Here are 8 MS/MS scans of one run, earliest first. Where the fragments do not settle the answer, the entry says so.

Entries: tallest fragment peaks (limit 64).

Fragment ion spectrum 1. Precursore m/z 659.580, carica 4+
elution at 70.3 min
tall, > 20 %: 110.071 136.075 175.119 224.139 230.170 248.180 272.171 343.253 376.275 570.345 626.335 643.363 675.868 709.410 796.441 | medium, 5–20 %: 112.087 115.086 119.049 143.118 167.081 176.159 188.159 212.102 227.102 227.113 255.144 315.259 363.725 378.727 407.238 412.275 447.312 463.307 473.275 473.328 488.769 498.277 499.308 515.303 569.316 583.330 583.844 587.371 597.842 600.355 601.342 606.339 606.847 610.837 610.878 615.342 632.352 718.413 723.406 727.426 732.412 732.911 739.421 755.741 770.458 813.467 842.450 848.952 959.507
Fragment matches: {"y1 +R": 175.119, "y2 +P": 272.171, "y4 +SR": 515.303, "y6 +GA": 643.363, "y7 2+ +L": 378.727, "y8 +G": 813.467, "y8 2+": 407.238, "y9 2+ +Y": 488.769, "b1 +[TMT6plex]-L": 343.253, "y2-NH3": 255.144, "y4-NH3": 498.277, "y5-NH3": 569.316, "y6-NH3": 626.335, "y7-NH3": 739.421, "y8-NH3": 796.441, "y9-NH3": 959.507, "b2-H3PO4": 412.275, "b3-H3PO4": 499.308, "b4-H3PO4": 570.345, "b5-H3PO4 2+": 363.725, "a1": 315.259, "PGG internal": 212.102, "immonium R-NH3": 112.087, "immonium Y": 136.075, "cleaved tag": 230.170}
Putative peptide: [TMT6plex]-LS[Phospho]SARPGGLGS[Phospho]SSLYGLGASRPR
Est. probability: 25%
Lower-ranked matches: [TMT6plex]-LS[Phospho]SARPGGLGSS[Phospho]SLYGLGASRPR (prob. 25%); [TMT6plex]-LS[Phospho]SARPGGLGSSS[Phospho]LYGLGASRPR (prob. 20%); [TMT6plex]-LSS[Phospho]ARPGGLGS[Phospho]SSLYGLGASRPR (prob. 5%)
Positional isomers that this scan does not fully resolve.

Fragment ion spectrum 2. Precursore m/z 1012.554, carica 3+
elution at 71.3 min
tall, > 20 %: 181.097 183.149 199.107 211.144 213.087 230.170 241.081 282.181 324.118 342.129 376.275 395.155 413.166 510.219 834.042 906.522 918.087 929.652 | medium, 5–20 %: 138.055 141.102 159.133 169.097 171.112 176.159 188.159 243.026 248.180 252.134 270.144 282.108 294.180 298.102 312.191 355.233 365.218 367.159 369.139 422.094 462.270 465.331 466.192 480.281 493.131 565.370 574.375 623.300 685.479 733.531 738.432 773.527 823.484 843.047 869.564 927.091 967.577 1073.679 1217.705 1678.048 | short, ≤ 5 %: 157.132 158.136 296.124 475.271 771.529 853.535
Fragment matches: {"y1 +K[TMT6plex]": 376.275, "y2 +K[TMT6plex]": 733.531, "y4 +PV": 929.652, "y4 2+": 465.331, "y6-H3PO4 2+": 685.479, "y9-H3PO4 2+": 834.042, "y10-H3PO4 2+": 869.564, "y11-H3PO4 2+": 918.087, "y14-H3PO4 2+": 1073.679, "b2-H3PO4": 241.081, "b3-H3PO4": 342.129, "b3-H2O": 422.094, "b4-H3PO4": 413.166, "b4-H2O": 493.131, "b5-H3PO4": 510.219, "b6-H3PO4": 623.300, "TAP-H2O internal": 252.134, "TAP internal": 270.144, "APL internal": 282.181, "PTI-H2O internal": 294.180, "PTI internal": 312.191, "PLAPT internal": 480.281, "PAPAEK[TMT6plex] internal": 823.484, "cleaved tag": 230.170}
Putative peptide: [Acetyl]-S[Phospho]ETAPLAPTIPAPAEK[TMT6plex]T[Phospho]PVK[TMT6plex]K[TMT6plex]
Est. probability: 95%
Lower-ranked matches: nothing close
Calculated mass: 3034.6365 Da; Bonds covered: 3 of 20

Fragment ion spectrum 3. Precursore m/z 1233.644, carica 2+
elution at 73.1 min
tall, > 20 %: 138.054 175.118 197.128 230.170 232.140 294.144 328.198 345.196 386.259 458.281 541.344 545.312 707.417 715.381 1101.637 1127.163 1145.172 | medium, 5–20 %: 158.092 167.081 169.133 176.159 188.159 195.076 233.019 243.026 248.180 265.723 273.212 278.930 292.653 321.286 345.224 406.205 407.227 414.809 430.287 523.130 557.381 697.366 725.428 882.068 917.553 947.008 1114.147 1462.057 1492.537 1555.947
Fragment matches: {"y1 +R": 175.118, "y2 +G": 232.140, "y3 +L": 345.224, "y5 +PV": 541.344, "b1 +[TMT6plex]-D": 345.196, "b2 +L": 458.281, "b3 +S": 545.312, "y1-NH3": 158.092, "y3-NH3": 328.198, "y7-H3PO4": 707.417, "y9-H3PO4": 917.553, "y11-H3PO4": 1101.637, "y13-H3PO4": 1555.947, "b5-H3PO4": 715.381, "a2": 430.287, "PV-CO internal": 169.133, "PV internal": 197.128, "cleaved tag": 230.170}
Putative peptide: [TMT6plex]-DLSTS[Phospho]PK[TMT6plex]PSPIPS[Phospho]PVLGR
Est. probability: 85%
Lower-ranked matches: [TMT6plex]-DLST[Phospho]SPK[TMT6plex]PSPIPS[Phospho]PVLGR (prob. 10%)
Positional isomers that this scan does not fully resolve.
Calculated mass: 2465.2738 Da; Bonds covered: 7 of 17

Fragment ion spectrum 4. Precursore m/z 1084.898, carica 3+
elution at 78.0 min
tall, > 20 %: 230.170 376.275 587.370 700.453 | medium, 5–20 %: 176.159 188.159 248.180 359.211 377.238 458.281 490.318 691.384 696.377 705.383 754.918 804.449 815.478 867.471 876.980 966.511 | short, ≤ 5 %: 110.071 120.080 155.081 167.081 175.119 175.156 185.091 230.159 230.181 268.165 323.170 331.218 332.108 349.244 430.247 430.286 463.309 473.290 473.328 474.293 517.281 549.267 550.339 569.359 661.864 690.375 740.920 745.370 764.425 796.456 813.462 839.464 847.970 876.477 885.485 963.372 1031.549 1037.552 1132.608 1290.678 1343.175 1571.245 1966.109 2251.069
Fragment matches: {"y1 +K[TMT6plex]": 376.275, "y2 +N": 490.318, "y3 +P": 587.370, "y4 +I": 700.453, "y5 +D": 815.478, "y7 +SE": 1031.549, "y8 +T": 1132.608, "y10 +SA": 1290.678, "b1 +[TMT6plex]-E": 359.211, "b2 +V": 458.281, "b6": 885.485, "y2-NH3": 473.290, "y3-H2O": 569.359, "b11-H3PO4 2+": 661.864, "b12-H3PO4 2+": 705.383, "b12-H2O 2+": 745.370, "b13-H3PO4 2+": 754.918, "b14-H3PO4 2+": 804.449, "b15-H3PO4 2+": 847.970, "b16-H3PO4 2+": 876.477, "a1": 331.218, "a2": 430.286, "PG internal": 155.081, "PS-H2O internal": 167.081, "PS internal": 185.091, "PGL internal": 268.165, "SED internal": 332.108, "cleaved tag": 230.170, "b16-H3PO4 2+ M+1": 876.980}
Putative peptide: [TMT6plex]-EVSSRPST[Phospho]PGLSVVSGISATSEDIPNK[TMT6plex]
Est. probability: 70%
Lower-ranked matches: [TMT6plex]-EVSSRPS[Phospho]TPGLSVVSGISATSEDIPNK[TMT6plex] (prob. 15%); [TMT6plex]-EVSS[Phospho]RPSTPGLSVVSGISATSEDIPNK[TMT6plex] (prob. 5%); [TMT6plex]-EVS[Phospho]SRPSTPGLSVVSGISATSEDIPNK[TMT6plex] (prob. 5%)
Positional isomers that this scan does not fully resolve.

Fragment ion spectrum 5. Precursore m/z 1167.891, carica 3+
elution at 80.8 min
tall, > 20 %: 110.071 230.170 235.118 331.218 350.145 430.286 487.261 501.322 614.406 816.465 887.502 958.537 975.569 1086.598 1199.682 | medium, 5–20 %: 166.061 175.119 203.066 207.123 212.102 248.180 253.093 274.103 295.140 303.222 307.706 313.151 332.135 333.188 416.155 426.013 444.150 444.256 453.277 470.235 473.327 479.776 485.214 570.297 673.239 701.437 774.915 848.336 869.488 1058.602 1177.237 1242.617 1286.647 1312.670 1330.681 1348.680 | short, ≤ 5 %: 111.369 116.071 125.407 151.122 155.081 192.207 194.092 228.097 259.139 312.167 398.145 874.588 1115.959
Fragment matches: {"y1 +R": 175.119, "y3 +GT": 333.188, "y5 +PG": 487.261, "b1 +[TMT6plex]-T": 331.218, "b2 +V": 430.286, "b3 +A": 501.322, "b4 +I": 614.406, "b5 +S": 701.437, "b6 +D": 816.465, "b7 +A": 887.502, "b8 +A": 958.537, "b9 +Q": 1086.598, "b10 +L": 1199.682, "b13 2+ +PHD": 774.915, "y2-NH3": 259.139, "y5-NH3": 470.235, "y6-H3PO4": 570.297, "y14-H3PO4": 1330.681, "b7-H2O": 869.488, "a1": 303.222, "a3": 473.327, "a9": 1058.602, "PG internal": 155.081, "SD internal": 203.066, "PH-CO internal": 207.123, "PGG internal": 212.102, "PH internal": 235.118, "HD internal": 253.093, "SDA internal": 274.103, "TPGG internal": 313.151, "PHD internal": 350.145, "HDY internal": 416.155, "PHDYC[Carbamidomethyl] internal": 673.239, "immonium H": 110.071, "cleaved tag": 230.170}
Putative peptide: [TMT6plex]-TVAISDAAQLPHDYC[Carbamidomethyl]TTPGGTLFSTT[Phospho]PGGTR
Est. probability: 50%
Lower-ranked matches: [TMT6plex]-TVAISDAAQLPHDYC[Carbamidomethyl]TT[Phospho]PGGTLFSTTPGGTR (prob. 20%); [TMT6plex]-TVAISDAAQLPHDY[Phospho]C[Carbamidomethyl]TTPGGTLFSTTPGGTR (prob. 10%)
Positional isomers that this scan does not fully resolve.

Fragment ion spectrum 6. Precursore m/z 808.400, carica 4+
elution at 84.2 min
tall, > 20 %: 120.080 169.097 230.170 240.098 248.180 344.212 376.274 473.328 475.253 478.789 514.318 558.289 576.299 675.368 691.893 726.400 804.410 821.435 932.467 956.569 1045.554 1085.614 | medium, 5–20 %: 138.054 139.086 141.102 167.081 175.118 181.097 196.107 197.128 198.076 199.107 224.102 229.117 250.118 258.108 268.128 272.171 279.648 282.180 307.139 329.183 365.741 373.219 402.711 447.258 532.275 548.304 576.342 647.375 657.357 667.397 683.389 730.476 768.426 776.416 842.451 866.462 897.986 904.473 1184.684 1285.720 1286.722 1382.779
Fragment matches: {"y1 +R": 175.118, "y3 +PT": 373.219, "y4 +K[TMT6plex]": 730.476, "y4 2+": 365.741, "y6 +PE": 956.569, "y6 2+": 478.789, "y7 +E": 1085.614, "y8 +V": 1184.684, "y9 +T": 1285.720, "y10 +P": 1382.779, "y10 2+": 691.893, "b1 +[TMT6plex]-N": 344.212, "b2 +M": 475.253, "b3 +T": 576.299, "b4 +V": 675.368, "b5 +E": 804.410, "b6 +Q": 932.467, "b7 +L": 1045.554, "y11-H3PO4 2+": 726.400, "b3-H2O": 558.289, "b4-H2O": 657.357, "a2": 447.258, "a3": 548.304, "a4": 647.375, "a5": 776.416, "a6": 904.473, "PT-H2O internal": 181.097, "PT internal": 199.107, "VE internal": 229.117, "EQ-H2O internal": 240.098, "EQ internal": 258.108, "cleaved tag": 230.170, "y9 M+1": 1286.722}
Putative peptide: [TMT6plex]-NMTVEQLLTGS[Phospho]PTS[Phospho]PTVEPEK[TMT6plex]PTR
Est. probability: 65%
Lower-ranked matches: [TMT6plex]-NMTVEQLLT[Phospho]GSPTS[Phospho]PTVEPEK[TMT6plex]PTR (prob. 15%); [TMT6plex]-NMTVEQLLTGSPT[Phospho]S[Phospho]PTVEPEK[TMT6plex]PTR (prob. 15%)
Positional isomers that this scan does not fully resolve.

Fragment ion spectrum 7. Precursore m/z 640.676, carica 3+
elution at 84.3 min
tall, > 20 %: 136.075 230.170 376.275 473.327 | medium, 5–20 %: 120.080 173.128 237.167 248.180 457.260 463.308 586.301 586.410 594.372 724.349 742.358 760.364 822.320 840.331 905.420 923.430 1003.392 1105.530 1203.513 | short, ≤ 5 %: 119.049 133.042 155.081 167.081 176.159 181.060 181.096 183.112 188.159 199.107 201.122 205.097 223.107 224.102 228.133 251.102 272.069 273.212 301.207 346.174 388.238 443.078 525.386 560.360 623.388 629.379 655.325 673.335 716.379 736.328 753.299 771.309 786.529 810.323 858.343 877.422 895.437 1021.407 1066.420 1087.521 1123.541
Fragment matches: {"y1 +K[TMT6plex]": 376.275, "y2 +P": 473.327, "y2 2+": 237.167, "y3 +L": 586.410, "y5 +SI": 786.529, "b1 +[TMT6plex]-A": 301.207, "b2 +S": 388.238, "b5 +S[Phospho]ES": 771.309, "b6 +S": 858.343, "b7 +Y": 1021.407, "b3-H3PO4": 457.260, "b4-H3PO4": 586.301, "b5-H3PO4": 673.335, "b5-H2O": 753.299, "b6-H3PO4": 760.364, "b6-H2O": 840.331, "b7-H3PO4": 923.430, "b7-H2O": 1003.392, "b9-H3PO4": 1123.541, "b9-H2O": 1203.513, "a1": 273.212, "LS-CO internal": 173.128, "LS-H2O internal": 183.112, "LS internal": 201.122, "SY-CO internal": 223.107, "SY internal": 251.102, "immonium Y": 136.075, "cleaved tag": 230.170}
Putative peptide: [TMT6plex]-ASS[Phospho]ESSYLSILPK[TMT6plex]
Est. probability: 95%
Lower-ranked matches: nothing close
Calculated mass: 1919.0059 Da; Bonds covered: 9 of 12; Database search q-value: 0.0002

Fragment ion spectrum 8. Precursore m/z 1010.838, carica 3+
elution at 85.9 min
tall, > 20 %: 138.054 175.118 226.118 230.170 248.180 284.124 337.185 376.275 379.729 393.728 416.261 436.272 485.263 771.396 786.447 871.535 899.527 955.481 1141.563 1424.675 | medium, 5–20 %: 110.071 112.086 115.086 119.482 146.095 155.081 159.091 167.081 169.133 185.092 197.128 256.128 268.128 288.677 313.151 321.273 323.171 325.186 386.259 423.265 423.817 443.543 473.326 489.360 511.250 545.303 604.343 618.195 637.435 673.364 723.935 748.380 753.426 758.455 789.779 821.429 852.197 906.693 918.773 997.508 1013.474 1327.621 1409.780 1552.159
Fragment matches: {"y1 +R": 175.118, "y4 +LGA": 416.261, "y5 +E": 545.303, "y7 +PE": 771.396, "y9 +PS": 955.481, "y10 +W": 1141.563, "y12 +GE": 1327.621, "y13 +P": 1424.675, "b3 +[TMT6plex]-RSM": 604.343, "b6 +S[Phospho]LI": 997.508, "b4-H3PO4": 673.364, "b4-H3PO4 2+": 337.185, "b5-H3PO4": 786.447, "b5-H3PO4 2+": 393.728, "b6-H3PO4": 899.527, "b11-H3PO4": 1409.780, "PGE internal": 284.124, "SPQ internal": 313.151, "PQV internal": 325.186, "PTSPQ internal": 511.250, "immonium R-NH3": 112.086, "immonium W": 159.091, "cleaved tag": 230.170}
Putative peptide: [TMT6plex]-RSMS[Phospho]LIPTSPQVPGEWPSPEELGAR
Est. probability: 95%
Lower-ranked matches: nothing close
Calculated mass: 3029.4885 Da; Bonds covered: 10 of 24; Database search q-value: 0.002

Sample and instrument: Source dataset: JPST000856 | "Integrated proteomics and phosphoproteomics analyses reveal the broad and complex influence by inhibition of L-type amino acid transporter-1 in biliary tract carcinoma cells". The sample comes from Homo sapiens. Recorded for this sample: strain: KKU-213; material: biliary tract cancer cells; extract: IMAC phosphopeptide enrichment. Digested with trypsin. Which instrument? Q Exactive.